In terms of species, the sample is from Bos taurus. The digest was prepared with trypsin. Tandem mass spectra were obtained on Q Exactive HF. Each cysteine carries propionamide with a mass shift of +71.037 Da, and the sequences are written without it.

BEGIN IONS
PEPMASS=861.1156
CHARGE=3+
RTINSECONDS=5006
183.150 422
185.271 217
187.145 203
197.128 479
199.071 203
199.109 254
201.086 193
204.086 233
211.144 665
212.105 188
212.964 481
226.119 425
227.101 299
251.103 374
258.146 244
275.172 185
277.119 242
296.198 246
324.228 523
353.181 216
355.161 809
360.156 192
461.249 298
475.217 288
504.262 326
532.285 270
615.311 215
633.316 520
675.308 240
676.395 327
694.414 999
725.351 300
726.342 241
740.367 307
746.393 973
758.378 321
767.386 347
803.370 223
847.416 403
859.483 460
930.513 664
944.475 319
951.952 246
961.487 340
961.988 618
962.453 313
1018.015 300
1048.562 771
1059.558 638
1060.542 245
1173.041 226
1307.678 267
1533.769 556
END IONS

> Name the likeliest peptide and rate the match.
PLIPTTAPQEPETFEAIIEDIEK - 99%

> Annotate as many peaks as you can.
694.41 → b_7
746.39 → y_6
355.16 → int. PQE
1048.56 → b_10
211.14 → b_2
930.51 → y_8
1059.56 → y_9
1533.77 → y_13
324.23 → b_3
633.32 → y_5
859.48 → y_7
226.12 → int. PQ
183.15 → a_2
767.39 → y_13 2+
676.40 → b_7-H2O
504.26 → y_4
758.38 → y_13-H2O 2+
944.48 → y_16 2+
227.10 → int. EP
475.22 → int. PETF
1307.68 → y_11
199.11 → int. PT
258.15 → y_2-H2O
277.12 → int. FE
201.09 → int. EA

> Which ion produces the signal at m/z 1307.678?
The ion observed at m/z 1307.678 is y_11. It represents the last 11 residues (TFEAIIEDIEK), charge 1+.